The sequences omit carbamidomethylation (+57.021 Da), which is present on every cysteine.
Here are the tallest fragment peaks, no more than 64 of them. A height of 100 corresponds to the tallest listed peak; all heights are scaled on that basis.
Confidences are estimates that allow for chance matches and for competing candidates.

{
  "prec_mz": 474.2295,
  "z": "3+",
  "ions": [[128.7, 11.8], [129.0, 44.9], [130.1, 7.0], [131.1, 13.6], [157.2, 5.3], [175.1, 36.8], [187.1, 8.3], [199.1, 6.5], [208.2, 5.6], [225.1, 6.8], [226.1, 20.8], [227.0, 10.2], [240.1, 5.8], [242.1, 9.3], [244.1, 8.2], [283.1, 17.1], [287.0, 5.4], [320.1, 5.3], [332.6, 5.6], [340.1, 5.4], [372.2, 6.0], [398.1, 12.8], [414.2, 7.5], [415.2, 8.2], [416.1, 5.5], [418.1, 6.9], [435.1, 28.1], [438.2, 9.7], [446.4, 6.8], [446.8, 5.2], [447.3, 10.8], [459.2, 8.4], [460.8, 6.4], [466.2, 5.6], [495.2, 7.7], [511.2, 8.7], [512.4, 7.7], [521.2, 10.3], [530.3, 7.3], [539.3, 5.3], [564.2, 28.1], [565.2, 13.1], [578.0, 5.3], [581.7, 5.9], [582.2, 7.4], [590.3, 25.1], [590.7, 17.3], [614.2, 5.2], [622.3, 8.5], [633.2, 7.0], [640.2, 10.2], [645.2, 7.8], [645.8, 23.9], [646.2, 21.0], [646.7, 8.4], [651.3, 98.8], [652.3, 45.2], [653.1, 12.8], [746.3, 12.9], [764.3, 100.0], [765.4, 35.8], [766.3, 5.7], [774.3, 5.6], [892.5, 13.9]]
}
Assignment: LQDGDKLSEMER
Estimated probability: 99%
Next best: none found
Formula: C57H97N17O23S
Precursor error: +0.2 ppm
Bond coverage: 8 of 11
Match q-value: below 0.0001
Order not shown by the fragments: L1-Q2, D3-G4, M10-E11
Fragment ions:
ion	m/z
y1	175.1
b2-NH3	225.1
b2	242.1
b3-NH3	340.1
b4	414.2
y3	435.1
y7++	446.8
y8-H2O++	495.2
b5-H2O	511.2
y4	564.2
y4 isotope	565.2
y10++	590.3
y5-H2O	633.2
b6-NH3	640.2
y5	651.3
y5 isotope	652.3
y6-H2O	746.3
y6	764.3
y6 isotope	765.4
y7	892.5

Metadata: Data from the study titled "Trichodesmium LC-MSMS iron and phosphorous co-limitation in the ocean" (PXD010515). Sample source (organism): Trichodesmium erythraeum IMS101. Sample conditions: strain: IMS101. Digestion enzyme: trypsin. Acquisition was done on Orbitrap Fusion. The fragment scans are low resolution (about ±0.5 m/z).